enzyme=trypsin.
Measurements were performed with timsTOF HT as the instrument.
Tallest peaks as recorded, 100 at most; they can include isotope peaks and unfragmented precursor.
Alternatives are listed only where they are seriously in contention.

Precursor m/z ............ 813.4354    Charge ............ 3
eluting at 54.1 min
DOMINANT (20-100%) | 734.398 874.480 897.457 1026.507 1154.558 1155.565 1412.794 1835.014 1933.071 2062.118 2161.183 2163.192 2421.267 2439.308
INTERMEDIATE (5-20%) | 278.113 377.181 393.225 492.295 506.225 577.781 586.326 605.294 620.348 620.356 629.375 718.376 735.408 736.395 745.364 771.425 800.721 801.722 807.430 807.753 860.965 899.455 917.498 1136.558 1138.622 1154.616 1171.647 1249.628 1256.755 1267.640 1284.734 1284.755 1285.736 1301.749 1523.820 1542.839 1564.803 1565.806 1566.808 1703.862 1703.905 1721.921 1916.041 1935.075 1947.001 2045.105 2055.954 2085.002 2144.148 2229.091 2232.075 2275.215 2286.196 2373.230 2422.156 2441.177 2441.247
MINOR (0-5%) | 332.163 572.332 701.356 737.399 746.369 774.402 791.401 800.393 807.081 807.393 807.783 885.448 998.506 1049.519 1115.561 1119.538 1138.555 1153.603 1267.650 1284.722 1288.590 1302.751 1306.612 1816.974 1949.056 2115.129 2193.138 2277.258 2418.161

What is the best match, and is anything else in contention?
YNVEVLRPSIIQEYNQVFAR
ID confidence: secure, 99%

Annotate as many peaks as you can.
278.113 b2, 377.181 b3, 393.225 y3, 492.295 y4, 506.225 b4, 577.781 y9^2, 586.326 b10^2, 605.294 b5, 620.348 y5, 701.356 b6-NH3, 718.376 b6, 734.398 y6, 735.408 y6 iso1, 771.425 b13^2, 774.402 y13-NH3^2, 807.430 precursor-H2O^3, 807.753 precursor-NH3^3, 860.965 y14^2, 874.480 b7, 897.457 y7, 917.498 y15^2, 1026.507 y8, 1136.558 y9-H2O, 1154.558 y9, 1154.616 b10-NH3, 1155.565 y9 iso1, 1171.647 b10, 1249.628 y10-H2O, 1267.640 y10, 1284.734 b11, 1285.736 b11 iso1, 1412.794 b12, 1523.820 b13-H2O, 1564.803 y13, 1565.806 y13 iso1, 1566.808 y13 iso2, 1703.905 y14-NH3, 1816.974 y15-NH3, 1916.041 y16-NH3, 1933.071 y16, 1947.001 b16, 2045.105 y17-NH3, 2062.118 y17, 2144.148 y18-NH3, 2161.183 y18, 2193.138 b18, 2275.215 y19